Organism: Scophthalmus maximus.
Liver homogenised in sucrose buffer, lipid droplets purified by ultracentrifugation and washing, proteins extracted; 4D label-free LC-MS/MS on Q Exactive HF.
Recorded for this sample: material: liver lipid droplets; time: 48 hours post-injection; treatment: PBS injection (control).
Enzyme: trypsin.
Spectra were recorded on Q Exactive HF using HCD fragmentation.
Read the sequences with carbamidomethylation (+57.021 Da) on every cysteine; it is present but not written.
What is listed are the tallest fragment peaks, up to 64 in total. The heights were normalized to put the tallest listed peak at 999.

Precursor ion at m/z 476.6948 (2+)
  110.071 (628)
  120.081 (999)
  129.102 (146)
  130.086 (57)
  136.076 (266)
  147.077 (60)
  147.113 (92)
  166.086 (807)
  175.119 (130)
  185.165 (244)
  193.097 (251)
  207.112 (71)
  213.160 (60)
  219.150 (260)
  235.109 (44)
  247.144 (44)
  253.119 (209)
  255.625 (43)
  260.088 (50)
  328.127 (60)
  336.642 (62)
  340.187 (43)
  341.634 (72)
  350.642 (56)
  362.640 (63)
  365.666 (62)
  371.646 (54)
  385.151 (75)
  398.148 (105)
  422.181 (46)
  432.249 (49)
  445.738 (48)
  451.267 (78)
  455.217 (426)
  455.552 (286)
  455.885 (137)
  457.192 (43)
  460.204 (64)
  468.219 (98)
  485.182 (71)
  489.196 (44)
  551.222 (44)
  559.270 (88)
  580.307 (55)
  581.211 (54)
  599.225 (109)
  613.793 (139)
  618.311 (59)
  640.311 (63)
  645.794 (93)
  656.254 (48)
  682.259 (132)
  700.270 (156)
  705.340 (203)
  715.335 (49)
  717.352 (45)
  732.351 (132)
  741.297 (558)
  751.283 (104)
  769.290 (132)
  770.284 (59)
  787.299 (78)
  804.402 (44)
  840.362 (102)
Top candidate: MEHSNTSF 0.95
PTMs: none
Elemental formula: C39H57N11O15S
Theoretical neutral mass: 951.3756 Da
Error: -0.6 ppm
Explained intensity: 42%
Backbone bonds with an ion: 5 of 7
Measured neutral mass: 951.375 Da
Order taken from the database: M1-H3
What each peak is: 110.071 -> H immonium; 120.081 -> F immonium; 166.086 -> y1; 235.109 -> y2-H2O; 253.119 -> y2; 341.634 -> b6-H2O 2+; 350.642 -> b6 2+; 385.151 -> b7-H2O 2+; 398.148 -> b3; 485.182 -> b4; 581.211 -> b5-H2O; 599.225 -> b5; 682.259 -> b6-H2O; 700.270 -> b6; 769.290 -> b7-H2O; 770.284 -> b7-NH3; 787.299 -> b7